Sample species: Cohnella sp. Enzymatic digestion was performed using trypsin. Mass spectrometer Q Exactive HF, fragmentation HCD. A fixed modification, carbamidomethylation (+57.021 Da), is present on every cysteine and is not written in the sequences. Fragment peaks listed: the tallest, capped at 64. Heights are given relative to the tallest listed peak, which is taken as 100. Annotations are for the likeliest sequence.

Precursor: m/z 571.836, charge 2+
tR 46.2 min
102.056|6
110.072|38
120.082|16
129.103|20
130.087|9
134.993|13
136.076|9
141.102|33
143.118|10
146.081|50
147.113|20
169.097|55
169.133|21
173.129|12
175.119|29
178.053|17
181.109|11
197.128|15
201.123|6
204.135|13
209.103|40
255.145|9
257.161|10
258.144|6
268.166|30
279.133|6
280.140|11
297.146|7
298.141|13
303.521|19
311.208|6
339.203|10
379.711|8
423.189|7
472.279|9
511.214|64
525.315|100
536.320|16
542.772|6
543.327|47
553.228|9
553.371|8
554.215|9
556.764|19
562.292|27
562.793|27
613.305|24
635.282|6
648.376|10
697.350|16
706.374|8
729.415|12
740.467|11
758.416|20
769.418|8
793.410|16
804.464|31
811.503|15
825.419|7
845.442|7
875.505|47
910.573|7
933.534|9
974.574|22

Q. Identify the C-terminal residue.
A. Lysine, written K.

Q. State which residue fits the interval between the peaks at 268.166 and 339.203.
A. Spacing 71.037 -> alanine (A), residue mass 71.037.

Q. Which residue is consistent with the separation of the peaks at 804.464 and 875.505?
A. They sit 71.041 apart, and that matches alanine (A) (residue mass 71.037).

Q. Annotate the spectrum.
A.
y1 +K 147.113
y6 648.376
y8 +GV 804.464
y9 +A 875.505
y10 +V 974.574
y11(2+) +P 536.320
b2 +AP 169.097
b3 +V 268.166
b4 +A 339.203
y1-H2O 129.103
y1-NH3 130.087
y8-CH4SO 740.467
y9-CH4SO 811.503
y10-CH4SO 910.573
a2 141.102
a4 311.208

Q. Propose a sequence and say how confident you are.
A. APVAGVAM[Oxidation]GLIK, probability 99%

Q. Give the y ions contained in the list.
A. y1, y6, y8, y9, y10 and y11.

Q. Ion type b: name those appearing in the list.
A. b2, b3 and b4.

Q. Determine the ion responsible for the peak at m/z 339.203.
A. The m/z 339.203 peak is b4, meaning the first 4 residues (APVA), charge 1+.

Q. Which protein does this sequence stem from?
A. Polyribonucleotide nucleotidyltransferase (pnp, A0A3D9KJ86, Cohnella phaseoli), residues 458 to 469 (not unique: other genes encoding it, 1).